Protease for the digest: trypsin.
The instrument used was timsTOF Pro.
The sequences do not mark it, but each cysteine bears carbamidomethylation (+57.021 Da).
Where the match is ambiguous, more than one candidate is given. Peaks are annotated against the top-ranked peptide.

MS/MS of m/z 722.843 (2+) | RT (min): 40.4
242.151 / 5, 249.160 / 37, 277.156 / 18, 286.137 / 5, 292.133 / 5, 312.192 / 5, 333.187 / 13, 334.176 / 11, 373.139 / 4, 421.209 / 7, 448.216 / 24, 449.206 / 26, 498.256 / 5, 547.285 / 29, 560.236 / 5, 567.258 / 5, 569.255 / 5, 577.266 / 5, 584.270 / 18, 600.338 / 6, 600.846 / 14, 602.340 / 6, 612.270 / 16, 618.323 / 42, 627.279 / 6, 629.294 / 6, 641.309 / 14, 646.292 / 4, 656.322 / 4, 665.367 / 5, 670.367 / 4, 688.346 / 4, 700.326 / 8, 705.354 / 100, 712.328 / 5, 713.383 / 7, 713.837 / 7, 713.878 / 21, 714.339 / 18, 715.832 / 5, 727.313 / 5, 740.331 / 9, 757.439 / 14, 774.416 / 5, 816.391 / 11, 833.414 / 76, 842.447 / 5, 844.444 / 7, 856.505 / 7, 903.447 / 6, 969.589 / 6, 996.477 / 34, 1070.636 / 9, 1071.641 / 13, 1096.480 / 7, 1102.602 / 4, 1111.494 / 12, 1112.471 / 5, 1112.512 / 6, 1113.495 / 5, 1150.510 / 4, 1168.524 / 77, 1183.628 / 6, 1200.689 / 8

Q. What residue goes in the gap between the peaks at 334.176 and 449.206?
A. The gap equals 115.030 and corresponds to aspartate (D), which has a residue mass of 115.027.

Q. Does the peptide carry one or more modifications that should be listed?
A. No.

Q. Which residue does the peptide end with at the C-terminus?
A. R, arginine.

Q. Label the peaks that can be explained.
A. 249.160 a2, 277.156 b2, 292.133 internal YQ, 333.187 y3, 334.176 b3, 421.209 a4, 448.216 y4, 449.206 b4, 547.285 y5, 584.270 a5, 612.270 b5, 618.323 y6, 641.309 y12^2+, 705.354 y7, 712.328 a6, 713.837 p-H2O^2+, 714.339 p-NH3^2+, 740.331 b6, 816.391 y8-NH3, 833.414 y8, 996.477 y9, 1111.494 y10, 1150.510 y11-H2O, 1168.524 y11

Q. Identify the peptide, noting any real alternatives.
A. YLGDYQSAVDSAR (prob. 99%)

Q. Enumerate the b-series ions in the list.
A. b2, b3, b4, b5 and b6.

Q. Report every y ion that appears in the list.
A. y3, y4, y5, y6, y7, y8, y9, y10, y11 and y12.

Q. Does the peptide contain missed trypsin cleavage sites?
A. Zero missed sites.